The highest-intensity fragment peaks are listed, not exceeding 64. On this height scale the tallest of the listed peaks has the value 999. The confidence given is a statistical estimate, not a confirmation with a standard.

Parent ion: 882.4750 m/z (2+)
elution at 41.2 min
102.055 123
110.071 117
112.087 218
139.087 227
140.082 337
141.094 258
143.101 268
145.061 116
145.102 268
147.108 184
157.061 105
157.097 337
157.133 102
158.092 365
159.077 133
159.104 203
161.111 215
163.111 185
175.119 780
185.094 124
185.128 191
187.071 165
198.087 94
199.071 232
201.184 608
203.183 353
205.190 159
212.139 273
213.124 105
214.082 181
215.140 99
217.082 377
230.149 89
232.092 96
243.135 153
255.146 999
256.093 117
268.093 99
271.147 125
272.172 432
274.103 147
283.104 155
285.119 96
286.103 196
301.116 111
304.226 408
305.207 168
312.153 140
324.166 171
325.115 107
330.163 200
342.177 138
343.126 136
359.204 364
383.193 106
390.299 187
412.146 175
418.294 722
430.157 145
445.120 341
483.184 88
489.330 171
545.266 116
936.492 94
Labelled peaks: y1 +R (175.12), y2 +P (272.17), y3 +S (359.20), y5 +GE (545.27), b1 +(+304.21)-L (418.29), b2 +A (489.33), b7 (936.49), y1-NH3 (158.09), y2-NH3 (255.15), y3-NH3 (342.18), a1 (390.30), internal SGS-H2O (214.08), internal SGS (232.09), internal GES-H2O (256.09), internal GES (274.10), internal SEL-H2O (312.15), internal SEL (330.16), Imm-E (102.06), Imm-R-NH3 (112.09), intact tag (305.21)
Best match: (+304.21)-LASGSSELAVGESPR
Conf.: 99%
Monoisotopic mass: 1762.9368 Da | Mass error: -0.8 ppm | Precursor neutral mass: 1762.935 Da | Order taken from the database: S3-E7, L8-V10, G11-E12

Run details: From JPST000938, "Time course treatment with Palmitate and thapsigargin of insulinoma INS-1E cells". The sample derives from Rattus rattus. Recorded for this sample: material: INS-1E insulinoma cells; strain: INS-1E. The digestion used trypsin. Instrument: LTQ Orbitrap Velos; fragmentation: HCD.